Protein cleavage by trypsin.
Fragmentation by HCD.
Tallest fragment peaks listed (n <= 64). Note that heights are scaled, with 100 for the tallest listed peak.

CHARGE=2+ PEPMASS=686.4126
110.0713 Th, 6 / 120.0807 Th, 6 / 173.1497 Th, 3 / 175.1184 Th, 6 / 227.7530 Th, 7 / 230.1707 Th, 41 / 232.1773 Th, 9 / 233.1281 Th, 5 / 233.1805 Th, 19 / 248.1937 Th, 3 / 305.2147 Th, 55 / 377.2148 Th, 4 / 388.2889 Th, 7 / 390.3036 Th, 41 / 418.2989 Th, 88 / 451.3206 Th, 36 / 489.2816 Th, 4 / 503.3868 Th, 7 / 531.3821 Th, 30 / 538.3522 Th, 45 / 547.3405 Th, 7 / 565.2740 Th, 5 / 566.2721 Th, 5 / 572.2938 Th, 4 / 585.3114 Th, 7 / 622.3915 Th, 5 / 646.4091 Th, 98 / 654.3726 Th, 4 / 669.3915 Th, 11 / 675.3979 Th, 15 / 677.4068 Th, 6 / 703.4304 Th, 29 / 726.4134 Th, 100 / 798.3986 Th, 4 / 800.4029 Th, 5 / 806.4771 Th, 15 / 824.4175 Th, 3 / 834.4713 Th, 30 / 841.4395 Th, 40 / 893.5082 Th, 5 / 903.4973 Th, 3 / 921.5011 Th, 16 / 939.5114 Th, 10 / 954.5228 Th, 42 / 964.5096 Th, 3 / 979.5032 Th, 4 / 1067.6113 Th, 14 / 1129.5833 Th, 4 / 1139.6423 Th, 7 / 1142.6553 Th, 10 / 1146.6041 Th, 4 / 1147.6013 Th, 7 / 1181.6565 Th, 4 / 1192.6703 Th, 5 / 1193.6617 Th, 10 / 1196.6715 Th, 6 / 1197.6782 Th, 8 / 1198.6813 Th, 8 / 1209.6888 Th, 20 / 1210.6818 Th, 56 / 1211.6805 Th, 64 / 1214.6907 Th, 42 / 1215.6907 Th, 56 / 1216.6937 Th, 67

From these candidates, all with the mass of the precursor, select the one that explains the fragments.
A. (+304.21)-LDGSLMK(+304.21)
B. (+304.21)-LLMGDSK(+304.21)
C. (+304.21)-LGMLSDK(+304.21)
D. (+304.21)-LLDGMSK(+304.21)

D, that is, (+304.21)-LLDGMSK(+304.21). Count the b and y ions that match: 4 for A, 8 for B, 5 for C and 12 for D.

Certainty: 0.99
Ions assigned: 451.3206 y1 | 538.3522 y2 | 669.3915 y3 | 726.4134 y4 | 841.4395 y5 | 954.5228 y6 | 418.2989 b1 | 531.3821 b2 | 646.4091 b3 | 703.4304 b4 | 834.4713 b5 | 921.5011 b6 | 824.4175 y5-NH3 | 903.4973 b6-H2O | 390.3036 a1 | 503.3868 a2 | 806.4771 a5 | 893.5082 a6 | 677.4068 precursor-H2O++ | 305.2147 intact tag